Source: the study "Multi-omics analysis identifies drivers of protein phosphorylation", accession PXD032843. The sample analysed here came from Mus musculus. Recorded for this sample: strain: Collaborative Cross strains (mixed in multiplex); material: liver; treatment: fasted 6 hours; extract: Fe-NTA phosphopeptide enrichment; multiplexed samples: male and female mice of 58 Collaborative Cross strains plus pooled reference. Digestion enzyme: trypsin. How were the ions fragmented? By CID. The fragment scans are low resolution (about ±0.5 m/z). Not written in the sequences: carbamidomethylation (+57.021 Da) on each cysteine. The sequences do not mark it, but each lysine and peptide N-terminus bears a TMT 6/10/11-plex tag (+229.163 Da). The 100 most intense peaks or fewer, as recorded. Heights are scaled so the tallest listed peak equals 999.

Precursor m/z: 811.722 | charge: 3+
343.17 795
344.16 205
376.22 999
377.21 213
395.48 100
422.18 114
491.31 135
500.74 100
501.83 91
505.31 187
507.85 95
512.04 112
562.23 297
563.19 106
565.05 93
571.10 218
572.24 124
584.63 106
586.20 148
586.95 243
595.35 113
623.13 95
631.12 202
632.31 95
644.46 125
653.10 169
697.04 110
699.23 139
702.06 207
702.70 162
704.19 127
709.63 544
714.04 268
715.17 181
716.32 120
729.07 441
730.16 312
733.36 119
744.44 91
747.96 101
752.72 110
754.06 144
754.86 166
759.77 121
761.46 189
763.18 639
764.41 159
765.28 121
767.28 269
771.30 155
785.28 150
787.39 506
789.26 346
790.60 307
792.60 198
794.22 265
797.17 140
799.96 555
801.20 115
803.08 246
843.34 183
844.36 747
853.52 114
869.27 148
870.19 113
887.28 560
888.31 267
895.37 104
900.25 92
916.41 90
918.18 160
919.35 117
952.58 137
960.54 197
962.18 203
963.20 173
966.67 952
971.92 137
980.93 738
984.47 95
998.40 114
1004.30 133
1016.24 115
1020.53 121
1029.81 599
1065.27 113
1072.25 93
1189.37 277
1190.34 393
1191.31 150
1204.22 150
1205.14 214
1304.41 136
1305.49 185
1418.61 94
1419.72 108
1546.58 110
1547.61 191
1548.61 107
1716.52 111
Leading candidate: LPMGSQCSVDLESAS(+79.97)GEK
Probability correct: 95%
PTMs: phosphorylation on S15
Formula: C92[13C]8H168N23[15N]2O38PS2
Monoisotopic mass: 2432.1370 Da
Matched intensity: 40%
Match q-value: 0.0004
Protein: Tenascin (Tnc, Q80YX1)
Species: Mus musculus
Observed mass: 2432.144 Da
Fragment assignments: 343.17 b1, 376.22 y1, 377.21 y1 M+1, 422.18 b2-18 or b6^2, 505.31 y2, 562.23 y3, 563.19 y3 M+1, 571.10 b3, 595.35 b9^2, 623.13 y9^2 or y10-98^2, 631.12 y4-98, 632.31 y4-98 M+1, 709.63 b11^2, 729.07 y4, 789.26 y6-98, 799.96 y5, 843.34 b6, 869.27 y6-18, 887.28 y6, 888.31 y6 M+1, 918.18 y7-98, 919.35 y7-98 M+1, 980.93 b17-98^2, 1016.24 y7, 1029.81 b17^2, 1189.37 b9, 1304.41 b10, 1546.58 b12